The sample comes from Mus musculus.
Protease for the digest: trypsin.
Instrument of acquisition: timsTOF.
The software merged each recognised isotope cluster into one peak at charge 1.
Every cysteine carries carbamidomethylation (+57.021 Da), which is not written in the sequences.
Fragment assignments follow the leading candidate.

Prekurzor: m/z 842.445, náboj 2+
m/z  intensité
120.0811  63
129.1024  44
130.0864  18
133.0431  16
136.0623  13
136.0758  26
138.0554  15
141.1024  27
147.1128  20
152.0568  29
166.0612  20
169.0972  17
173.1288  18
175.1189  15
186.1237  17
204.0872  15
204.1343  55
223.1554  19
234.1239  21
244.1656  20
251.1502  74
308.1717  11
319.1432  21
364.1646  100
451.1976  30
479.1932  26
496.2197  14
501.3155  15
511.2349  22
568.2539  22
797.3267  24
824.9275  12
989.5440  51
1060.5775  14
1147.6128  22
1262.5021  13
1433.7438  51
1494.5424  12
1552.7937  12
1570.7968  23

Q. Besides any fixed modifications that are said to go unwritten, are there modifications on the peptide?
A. None.

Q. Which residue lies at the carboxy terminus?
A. Arginine (R)

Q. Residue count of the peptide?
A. 15 residues long.

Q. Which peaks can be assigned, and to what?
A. 175.1189 = y1, 501.3155 = y4, 989.5440 = y8, 1060.5775 = y9, 1147.6128 = y10, 1433.7438 = y13, 1570.7968 = y14, 251.1502 = b2, 308.1717 = b3, 1552.7937 = y14-H2O, 223.1554 = a2, 136.0758 = imm Y

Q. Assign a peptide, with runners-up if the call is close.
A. LHGTQSAPYIDQVVR
Conf.: high
Next best: none

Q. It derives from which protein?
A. Neuroendocrine convertase 2 (Pcsk2, P21661), residues 590 to 604.